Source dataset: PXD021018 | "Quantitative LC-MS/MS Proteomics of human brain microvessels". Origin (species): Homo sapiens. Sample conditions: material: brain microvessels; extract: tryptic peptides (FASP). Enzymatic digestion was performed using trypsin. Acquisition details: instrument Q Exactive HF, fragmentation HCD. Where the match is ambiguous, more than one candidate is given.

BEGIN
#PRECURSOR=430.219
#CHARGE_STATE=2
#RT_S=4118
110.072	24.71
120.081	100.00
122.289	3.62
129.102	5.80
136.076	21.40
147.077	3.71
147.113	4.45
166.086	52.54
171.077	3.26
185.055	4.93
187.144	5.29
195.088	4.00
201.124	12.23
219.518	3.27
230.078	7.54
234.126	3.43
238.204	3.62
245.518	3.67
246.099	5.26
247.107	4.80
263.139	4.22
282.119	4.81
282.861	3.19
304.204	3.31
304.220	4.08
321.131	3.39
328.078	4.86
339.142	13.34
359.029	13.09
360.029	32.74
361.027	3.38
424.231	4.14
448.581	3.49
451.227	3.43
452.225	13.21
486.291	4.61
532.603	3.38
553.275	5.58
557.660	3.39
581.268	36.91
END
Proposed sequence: GSHGLEIF (prob. 95%)
PTMs: none; Molecular formula: C39H58N10O12; Theoretical neutral mass: 858.4236 Da; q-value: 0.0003; Neutral mass: 858.423 Da; Termini: one end was not made by the enzyme; Order taken from the database: G1-H3
Explained peaks:
- y1 +F, 166.09
- b3 +GSH, 282.12
- b4 +G, 339.14
- b5 +L, 452.23
- b6 +E, 581.27
- b4-H2O, 321.13
- a5, 424.23
- a6, 553.28
- internal-HG, 195.09
- imm. H, 110.07
- imm. F, 120.08